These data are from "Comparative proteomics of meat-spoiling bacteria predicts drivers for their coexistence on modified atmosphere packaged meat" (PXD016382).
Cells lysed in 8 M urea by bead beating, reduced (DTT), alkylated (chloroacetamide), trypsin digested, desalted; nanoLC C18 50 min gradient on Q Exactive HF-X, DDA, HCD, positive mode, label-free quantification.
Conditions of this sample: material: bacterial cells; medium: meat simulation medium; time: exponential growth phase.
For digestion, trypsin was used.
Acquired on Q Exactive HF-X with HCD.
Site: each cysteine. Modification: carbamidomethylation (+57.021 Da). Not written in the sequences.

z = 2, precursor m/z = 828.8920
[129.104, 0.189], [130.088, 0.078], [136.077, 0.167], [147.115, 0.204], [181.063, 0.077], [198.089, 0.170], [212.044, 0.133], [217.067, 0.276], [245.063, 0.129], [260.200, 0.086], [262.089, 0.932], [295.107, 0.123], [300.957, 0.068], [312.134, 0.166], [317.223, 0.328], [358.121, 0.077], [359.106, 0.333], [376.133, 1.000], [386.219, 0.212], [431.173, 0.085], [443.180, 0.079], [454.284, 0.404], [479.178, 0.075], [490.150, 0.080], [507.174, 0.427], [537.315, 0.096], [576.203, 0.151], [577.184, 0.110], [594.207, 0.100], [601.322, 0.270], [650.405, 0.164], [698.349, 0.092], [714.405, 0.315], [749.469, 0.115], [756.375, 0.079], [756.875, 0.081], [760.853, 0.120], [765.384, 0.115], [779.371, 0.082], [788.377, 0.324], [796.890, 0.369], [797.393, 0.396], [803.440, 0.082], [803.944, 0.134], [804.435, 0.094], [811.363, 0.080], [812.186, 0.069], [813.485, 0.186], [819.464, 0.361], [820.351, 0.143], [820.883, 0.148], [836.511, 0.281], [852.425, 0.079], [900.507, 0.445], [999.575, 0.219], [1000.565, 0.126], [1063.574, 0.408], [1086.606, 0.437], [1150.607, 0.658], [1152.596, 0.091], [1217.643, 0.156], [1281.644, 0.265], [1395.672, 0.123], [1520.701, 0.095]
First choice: M[Oxidation]NNMSYSVLM[Oxidation]HGLK
P(correct): 99%
Modified residues: oxidation on M1 and oxidation on M10
Molecular formula: C69H113N19O22S3
Explained intensity: 73%
Bond coverage: 12 of 13
Precursor neutral mass: 1655.769 Da
Stretches of unproven order: M1-N2
Identified fragments:
[129.104, 0.189] "y1-H2O", [130.088, 0.078] "y1-NH3", [136.077, 0.167] "immonium Y", [147.115, 0.204] "y1", [181.063, 0.077] "?", [198.089, 0.170] "b2-CH4SO", [212.044, 0.133] "?", [217.067, 0.276] "?", [245.063, 0.129] "b2-NH3", [260.200, 0.086] "y2", [262.089, 0.932] "b2", [295.107, 0.123] "?", [300.957, 0.068] "?", [312.134, 0.166] "b3-CH4SO", [317.223, 0.328] "y3", [358.121, 0.077] "b3-H2O", [359.106, 0.333] "b3-NH3", [376.133, 1.000] "b3", [386.219, 0.212] "?", [431.173, 0.085] "?", [443.180, 0.079] "?", [454.284, 0.404] "y4", [479.178, 0.075] "a4", [490.150, 0.080] "b4-NH3", [507.174, 0.427] "b4", [537.315, 0.096] "?", [576.203, 0.151] "b5-H2O", [577.184, 0.110] "b5-NH3", [594.207, 0.100] "b5", [601.322, 0.270] "y5", [650.405, 0.164] "y6-CH4SO", [698.349, 0.092] "y12++", [714.405, 0.315] "y6", [749.469, 0.115] "?", [756.375, 0.079] "?", [756.875, 0.081] "?", [760.853, 0.120] "?", [765.384, 0.115] "?", [779.371, 0.082] "?", [788.377, 0.324] "?", [796.890, 0.369] "prec-CH4SO++", [797.393, 0.396] "prec-CH4SO++ isotope", [803.440, 0.082] "?", [803.944, 0.134] "?", [804.435, 0.094] "?", [811.363, 0.080] "?", [812.186, 0.069] "?", [813.485, 0.186] "y7", [819.464, 0.361] "?", [820.351, 0.143] "?", [820.883, 0.148] "?", [836.511, 0.281] "y8-CH4SO", [852.425, 0.079] "?", [900.507, 0.445] "y8", [999.575, 0.219] "y9-CH4SO", [1000.565, 0.126] "?", [1063.574, 0.408] "y9", [1086.606, 0.437] "y10-CH4SO", [1150.607, 0.658] "y10", [1152.596, 0.091] "?", [1217.643, 0.156] "y11-CH4SO", [1281.644, 0.265] "y11", [1395.672, 0.123] "?", [1520.701, 0.095] "?"